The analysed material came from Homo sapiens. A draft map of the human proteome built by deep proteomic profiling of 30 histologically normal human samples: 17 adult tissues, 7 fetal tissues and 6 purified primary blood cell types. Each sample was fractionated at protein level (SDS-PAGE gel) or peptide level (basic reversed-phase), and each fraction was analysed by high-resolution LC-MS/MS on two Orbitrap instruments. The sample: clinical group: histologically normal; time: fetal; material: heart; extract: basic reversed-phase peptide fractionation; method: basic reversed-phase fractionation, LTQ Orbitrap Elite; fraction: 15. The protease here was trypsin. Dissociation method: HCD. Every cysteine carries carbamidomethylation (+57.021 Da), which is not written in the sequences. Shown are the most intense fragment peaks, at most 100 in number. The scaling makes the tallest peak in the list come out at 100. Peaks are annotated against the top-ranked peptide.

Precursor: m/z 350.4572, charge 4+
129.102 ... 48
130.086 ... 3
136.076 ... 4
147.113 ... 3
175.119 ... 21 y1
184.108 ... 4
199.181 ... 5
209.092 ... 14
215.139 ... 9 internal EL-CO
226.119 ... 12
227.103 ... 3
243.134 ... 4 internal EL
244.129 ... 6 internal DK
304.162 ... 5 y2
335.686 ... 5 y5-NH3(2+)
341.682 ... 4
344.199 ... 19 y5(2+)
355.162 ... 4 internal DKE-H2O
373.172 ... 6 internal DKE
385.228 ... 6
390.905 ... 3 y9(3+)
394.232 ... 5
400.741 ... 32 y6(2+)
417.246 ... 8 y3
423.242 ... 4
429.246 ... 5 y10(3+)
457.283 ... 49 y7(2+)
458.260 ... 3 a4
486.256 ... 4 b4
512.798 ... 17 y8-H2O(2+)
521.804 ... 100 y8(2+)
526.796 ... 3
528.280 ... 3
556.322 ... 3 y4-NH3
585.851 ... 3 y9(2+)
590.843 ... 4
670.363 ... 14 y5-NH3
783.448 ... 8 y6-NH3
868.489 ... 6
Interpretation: IDKELINRIER
P(correct): 99%
Close rivals: none in contention
Modifications: none
Precursor mass error: +0.5 ppm
Source protein: Tryptophan--tRNA ligase, cytoplasmic (WARS1, P23381)
Residues: 112-122
Residues the ladder does not order: N7-R8